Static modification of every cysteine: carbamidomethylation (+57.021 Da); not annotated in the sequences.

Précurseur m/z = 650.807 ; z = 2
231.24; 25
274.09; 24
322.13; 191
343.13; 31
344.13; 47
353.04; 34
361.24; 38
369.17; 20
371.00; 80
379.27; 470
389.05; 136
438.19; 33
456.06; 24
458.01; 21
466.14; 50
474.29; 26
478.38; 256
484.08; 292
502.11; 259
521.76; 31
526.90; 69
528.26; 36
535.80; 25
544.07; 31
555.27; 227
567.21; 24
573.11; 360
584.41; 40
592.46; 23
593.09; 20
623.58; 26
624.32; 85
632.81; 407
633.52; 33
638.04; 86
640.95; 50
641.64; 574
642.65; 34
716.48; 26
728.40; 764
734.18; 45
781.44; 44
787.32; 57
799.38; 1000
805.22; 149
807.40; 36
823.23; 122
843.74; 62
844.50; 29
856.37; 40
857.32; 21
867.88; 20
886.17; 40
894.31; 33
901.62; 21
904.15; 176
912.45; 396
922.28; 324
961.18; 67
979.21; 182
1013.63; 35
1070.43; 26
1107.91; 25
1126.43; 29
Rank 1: DDGTLASYVGFR
Est. probability: 99%
Other possibilities: none
Mods: none; Calculated mass: 1299.6095 Da; Matched intensity: 78%; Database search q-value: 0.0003; Protein's organism: Oryza sativa; Order taken from the database: S7-Y8
Peak identities:
y2 322.13
b4-H2O 371.00
y3 379.27
b4 389.05
a5 474.29
y4 478.38
b5-H2O 484.08
b5 502.11
y10++ 535.80
b6-H2O 555.27
b6 573.11
y5-NH3 624.32
parent-H2O++ 641.64
y6 728.40
y7-H2O 781.44
y7 799.38
b8-H2O 805.22
b8 823.23
b9-H2O 904.15
y8 912.45
b9 922.28
b10 979.21
y9 1013.63
y10 1070.43
b11 1126.43

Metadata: Source species: Oryza sativa. The sample: material: undifferentiated cultured cells; extract: tryptic digest; fraction: IEF fraction 1. The digestion used trypsin. MS instrument: LTQ Orbitrap. The fragment scans are low resolution (about ±0.5 m/z).